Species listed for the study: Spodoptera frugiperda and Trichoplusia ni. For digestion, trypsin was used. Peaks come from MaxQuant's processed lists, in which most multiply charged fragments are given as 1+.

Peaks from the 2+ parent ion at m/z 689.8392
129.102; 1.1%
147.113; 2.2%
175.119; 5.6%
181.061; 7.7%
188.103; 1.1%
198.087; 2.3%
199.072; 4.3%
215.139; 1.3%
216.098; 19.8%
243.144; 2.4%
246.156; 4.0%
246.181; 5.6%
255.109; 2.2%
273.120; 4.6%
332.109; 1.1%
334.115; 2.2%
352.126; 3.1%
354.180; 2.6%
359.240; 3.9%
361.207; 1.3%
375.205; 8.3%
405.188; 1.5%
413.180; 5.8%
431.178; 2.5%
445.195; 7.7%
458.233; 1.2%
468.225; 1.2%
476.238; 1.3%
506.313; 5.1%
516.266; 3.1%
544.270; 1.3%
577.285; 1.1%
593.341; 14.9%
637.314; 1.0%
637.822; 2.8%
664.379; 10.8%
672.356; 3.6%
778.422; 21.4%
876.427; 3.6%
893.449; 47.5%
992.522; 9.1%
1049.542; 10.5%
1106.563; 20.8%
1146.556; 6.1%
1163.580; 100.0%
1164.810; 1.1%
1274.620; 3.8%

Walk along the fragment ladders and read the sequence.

The 2+ precursor at m/z 689.8392 corresponds to a neutral mass of 1377.664 Da.

y series, reading in from the C-terminus, initial value water plus a proton (19.018):
y1 175.119: +156.101 = R
y2 246.156: +71.037 = A
y3 359.240: +113.084 = L/I
y4 506.313: +147.073 = F
y5 593.341: +87.028 = S
y6 664.379: +71.038 = A
y7 778.422: +114.043 = N
y8 893.449: +115.027 = perhaps D
y9 992.522: +99.073 = V
y10 1049.542: +57.020 = G
y11 1106.563: +57.021 = G
y12 1163.580: +57.017 = G
MH+ exceeds the last y ion by 215.09, corresponding to a gap that could be N + T, or Q + S

The b ions, taken from the N-terminus, build up from a proton (1.007):
b2 216.098: +215.091 = a gap that could be N + T, or Q + S
b3 273.120: +57.022 = G

Reading, N- to C-terminus: <215.091>GGGV<115.027>NASFLAR (unresolved stretches are given as masses). Mass does not tell L from I, so L stands for either.

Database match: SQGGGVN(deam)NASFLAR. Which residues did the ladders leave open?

SQ weighs 215.091, for the gap of 215.091.
N(deam) weighs 115.027, for the gap of 115.027.
Peptide mass: 1377.664 Da (calculated).

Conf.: high, 98%
Peaks accounted for: 1163.580 y12, 893.449 y8, 778.422 y7, 1106.563 y11, 216.098 b2, 593.341 y5, 664.379 y6, 1049.542 y10, 992.522 y9, 1146.556 y12-NH3, 175.119 y1, 506.313 y4, 273.120 b3, 199.072 b2-NH3, 246.156 y2, 359.240 y3, 1274.620 y13-NH3, 876.427 y8-NH3, 516.266 y10-H2O 2+, 198.087 b2-H2O, 255.109 b3-H2O, 468.225 b6-H2O, 188.103 a2, 637.314 y13-H2O 2+